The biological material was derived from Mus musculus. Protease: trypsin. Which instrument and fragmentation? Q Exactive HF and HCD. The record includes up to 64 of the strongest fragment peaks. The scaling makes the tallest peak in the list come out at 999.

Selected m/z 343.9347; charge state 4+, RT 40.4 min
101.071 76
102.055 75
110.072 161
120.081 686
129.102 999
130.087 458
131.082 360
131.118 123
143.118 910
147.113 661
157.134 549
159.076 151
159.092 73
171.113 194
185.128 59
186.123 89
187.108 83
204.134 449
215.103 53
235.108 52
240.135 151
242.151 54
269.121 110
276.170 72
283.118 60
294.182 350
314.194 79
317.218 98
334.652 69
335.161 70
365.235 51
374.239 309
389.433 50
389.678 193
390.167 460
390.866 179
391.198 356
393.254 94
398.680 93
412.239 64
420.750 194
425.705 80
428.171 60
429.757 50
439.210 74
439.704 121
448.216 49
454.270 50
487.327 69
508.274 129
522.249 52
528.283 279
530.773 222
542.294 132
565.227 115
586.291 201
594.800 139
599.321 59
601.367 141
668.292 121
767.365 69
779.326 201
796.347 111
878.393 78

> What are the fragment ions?
147.113 [y1+], 294.182 [y2+], 393.254 [y3+], 508.274 [y4+], 530.773 [y9++], 594.800 [y10++], 185.128 [b2+], 129.102 [y1-H2O+], 130.087 [y1-NH3+], 276.170 [y2-H2O+], 586.291 [y10-NH3++], 157.134 [a2+], 101.071 [Imm-Q], 110.072 [Imm-H], 120.081 [Imm-F]

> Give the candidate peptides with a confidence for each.
1. ALQCGRHVDVFK: 0.99

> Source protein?
Glutamate decarboxylase 2 (Gad2, P48320), residues 443 to 454.

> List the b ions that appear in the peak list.
b2.

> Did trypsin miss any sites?
Cleavage was missed after R6, for a total of 1.

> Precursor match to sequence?
The calculated m/z comes out at 343.9343, for an error of +1.1 ppm.